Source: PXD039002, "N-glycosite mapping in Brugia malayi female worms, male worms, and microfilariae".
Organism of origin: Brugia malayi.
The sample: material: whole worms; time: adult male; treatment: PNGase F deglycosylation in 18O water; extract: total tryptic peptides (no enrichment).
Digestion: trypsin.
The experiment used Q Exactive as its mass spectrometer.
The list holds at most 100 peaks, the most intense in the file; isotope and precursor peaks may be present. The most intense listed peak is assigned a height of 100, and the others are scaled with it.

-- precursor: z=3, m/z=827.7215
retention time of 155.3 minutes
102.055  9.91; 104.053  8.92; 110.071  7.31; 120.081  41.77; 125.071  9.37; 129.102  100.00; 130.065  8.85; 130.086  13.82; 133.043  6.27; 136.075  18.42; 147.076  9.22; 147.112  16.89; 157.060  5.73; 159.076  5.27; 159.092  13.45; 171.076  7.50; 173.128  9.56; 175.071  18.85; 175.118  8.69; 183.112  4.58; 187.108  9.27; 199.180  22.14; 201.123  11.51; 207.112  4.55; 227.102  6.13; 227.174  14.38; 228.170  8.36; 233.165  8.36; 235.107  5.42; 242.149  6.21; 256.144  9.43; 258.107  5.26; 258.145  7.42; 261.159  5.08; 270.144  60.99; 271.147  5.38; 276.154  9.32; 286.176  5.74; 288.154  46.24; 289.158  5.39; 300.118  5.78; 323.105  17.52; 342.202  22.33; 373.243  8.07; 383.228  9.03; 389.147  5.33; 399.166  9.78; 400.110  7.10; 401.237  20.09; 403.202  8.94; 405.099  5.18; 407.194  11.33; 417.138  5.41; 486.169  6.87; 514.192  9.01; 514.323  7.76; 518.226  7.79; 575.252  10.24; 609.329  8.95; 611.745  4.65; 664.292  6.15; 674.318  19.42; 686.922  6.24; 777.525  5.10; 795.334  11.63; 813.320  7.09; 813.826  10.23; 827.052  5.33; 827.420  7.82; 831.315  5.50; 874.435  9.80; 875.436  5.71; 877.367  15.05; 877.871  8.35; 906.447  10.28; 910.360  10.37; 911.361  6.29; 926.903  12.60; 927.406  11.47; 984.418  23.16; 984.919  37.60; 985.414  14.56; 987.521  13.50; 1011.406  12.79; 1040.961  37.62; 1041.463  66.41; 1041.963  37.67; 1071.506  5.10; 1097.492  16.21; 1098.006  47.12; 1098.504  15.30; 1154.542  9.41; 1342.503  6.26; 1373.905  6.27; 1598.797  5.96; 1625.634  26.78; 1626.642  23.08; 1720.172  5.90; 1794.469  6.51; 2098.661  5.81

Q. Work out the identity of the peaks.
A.
y(1) +K	147.112
y(2) +E	276.154
y(3) +M	407.194
y(5) +QE	664.292
y(6) +M	795.334
y(7) +D	910.360
y(8) +T	1011.406
y(11) +DDT	1342.503
y(13) +PW	1625.634
y(13)++	813.320
y(14)++ +K	877.367
y(15)++ +V	926.903
y(16)++ +D	984.418
y(17)++ +L	1040.961
y(18)++ +I	1097.492
b(2) +SS	175.071
b(3) +I	288.154
b(4) +I	401.237
b(5) +L	514.323
y(1)-H2O	129.102
y(1)-NH3	130.086
y(2)-H2O	258.145
y(2)-NH3++	130.065
y(4)-H2O	518.226
b(2)-H2O	157.060
b(3)-H2O	270.144
b(4)-H2O	383.228
a(2)	147.076
a(4)	373.243
ILD internal	342.202
MQE internal	389.147
PWD internal	399.166
WDD internal	417.138
PWDD internal	514.192
Imm-E	102.055
Imm-M	104.053
Imm-W	159.092
b(3)-H2O 13C	271.147
b(3) 13C	289.158
y(13)++ 13C	813.826
y(14)++ 13C	877.871
y(7) 13C	911.361
y(15)++ 13C	927.406
y(16)++ 13C	984.919
y(16)++ 13C2	985.414
y(17)++ 13C	1041.463
y(17)++ 13C2	1041.963
y(13) 13C	1626.642

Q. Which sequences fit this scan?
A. SSIILDVKPWDDTTDMQEMEK, 99%

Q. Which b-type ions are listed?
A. b2, b3, b4 and b5.